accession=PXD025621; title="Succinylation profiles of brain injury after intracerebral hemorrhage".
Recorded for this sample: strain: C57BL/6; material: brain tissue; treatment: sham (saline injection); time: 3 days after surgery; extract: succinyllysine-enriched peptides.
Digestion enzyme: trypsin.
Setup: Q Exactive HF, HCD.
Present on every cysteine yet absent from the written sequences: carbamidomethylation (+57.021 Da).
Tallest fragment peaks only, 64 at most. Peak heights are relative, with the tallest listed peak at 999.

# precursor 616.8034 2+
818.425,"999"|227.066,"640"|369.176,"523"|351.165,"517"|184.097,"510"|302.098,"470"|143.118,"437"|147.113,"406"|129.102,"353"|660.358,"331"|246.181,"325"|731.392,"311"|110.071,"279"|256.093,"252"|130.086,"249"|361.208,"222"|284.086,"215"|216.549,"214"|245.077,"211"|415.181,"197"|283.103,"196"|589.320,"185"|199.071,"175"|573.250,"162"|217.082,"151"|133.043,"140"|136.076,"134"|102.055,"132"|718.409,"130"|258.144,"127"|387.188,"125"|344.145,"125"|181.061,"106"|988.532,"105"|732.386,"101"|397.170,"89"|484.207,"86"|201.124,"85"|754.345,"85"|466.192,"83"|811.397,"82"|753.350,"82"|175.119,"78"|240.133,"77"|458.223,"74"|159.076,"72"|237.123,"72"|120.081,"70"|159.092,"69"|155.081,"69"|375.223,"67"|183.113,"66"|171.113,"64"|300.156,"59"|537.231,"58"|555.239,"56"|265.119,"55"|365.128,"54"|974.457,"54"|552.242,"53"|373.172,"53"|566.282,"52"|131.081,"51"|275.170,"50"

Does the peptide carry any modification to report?
Affirmative: succinylation on K8.

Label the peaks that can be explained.
102.055 a1 | 129.102 y1-H2O | 130.086 y1-NH3 | 131.081 internal-SA-CO | 143.118 internal-GI-CO | 147.113 y1 | 159.076 internal-SA | 171.113 internal-GI | 183.113 internal-IS-H2O | 201.124 internal-IS | 217.082 a2 | 227.066 b2-H2O | 240.133 internal-GIS-H2O | 245.077 b2 | 246.181 y2 | 258.144 internal-GIS | 284.086 b3-H2O | 300.156 internal-AK(+100.02) | 302.098 b3 | 344.145 internal-K(+100.02)D | 361.208 y3 | 373.172 internal-DGIS | 387.188 a4 | 397.170 b4-H2O | 415.181 b4 | 458.223 internal-SAAK(+100.02) | 484.207 b5-H2O | 555.239 b6-H2O | 573.250 b6 | 589.320 y4 | 660.358 y5 | 731.392 y6 | 818.425 y7 | 988.532 y9

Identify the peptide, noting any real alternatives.
EDGISAAK(+100.02)DVK
How sure: high, 99%